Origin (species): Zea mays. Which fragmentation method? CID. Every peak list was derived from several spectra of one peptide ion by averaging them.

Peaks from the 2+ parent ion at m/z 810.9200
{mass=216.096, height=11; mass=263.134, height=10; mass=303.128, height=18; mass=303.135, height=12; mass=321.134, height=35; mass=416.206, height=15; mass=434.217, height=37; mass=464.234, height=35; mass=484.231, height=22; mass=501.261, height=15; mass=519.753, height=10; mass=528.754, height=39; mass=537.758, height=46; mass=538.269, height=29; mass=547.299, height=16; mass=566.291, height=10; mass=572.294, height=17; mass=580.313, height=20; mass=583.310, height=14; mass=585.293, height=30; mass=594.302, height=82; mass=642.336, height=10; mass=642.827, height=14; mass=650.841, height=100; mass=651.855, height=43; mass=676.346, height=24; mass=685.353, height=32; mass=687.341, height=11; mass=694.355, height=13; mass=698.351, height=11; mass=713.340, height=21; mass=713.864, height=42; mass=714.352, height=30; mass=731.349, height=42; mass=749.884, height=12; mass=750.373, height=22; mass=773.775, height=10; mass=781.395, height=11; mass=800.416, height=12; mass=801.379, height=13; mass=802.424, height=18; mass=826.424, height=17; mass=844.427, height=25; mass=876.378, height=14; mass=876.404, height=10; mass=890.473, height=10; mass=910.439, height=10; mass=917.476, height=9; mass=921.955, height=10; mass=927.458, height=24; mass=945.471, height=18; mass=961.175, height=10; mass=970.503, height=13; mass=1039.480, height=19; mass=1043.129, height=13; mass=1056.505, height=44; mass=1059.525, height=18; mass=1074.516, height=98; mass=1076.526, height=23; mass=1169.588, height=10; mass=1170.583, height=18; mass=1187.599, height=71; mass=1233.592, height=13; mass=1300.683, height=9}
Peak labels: y4 321.134 | y5 434.217 | y6 547.299 | y7 676.346 | y9 890.473 | b5 501.261 | b7 731.349 | b8 844.427 | b9 945.471 | b10 1074.516 | b11 1187.599 | b12 1300.683 | y3-H2O 216.096 | y4-H2O 303.128 | y5-H2O 416.206 | b5-NH3 484.231 | b7-H2O 713.340 | b8-H2O 826.424 | b9-H2O 927.458 | b10-H2O 1056.505 | b11-H2O 1169.588 | b11-NH3 1170.583 | a9 917.476
Assignment: QASITTELTEIISGAS
Est. probability: 90%
Modifications: none; Monoisotopic mass: 1619.8254 Da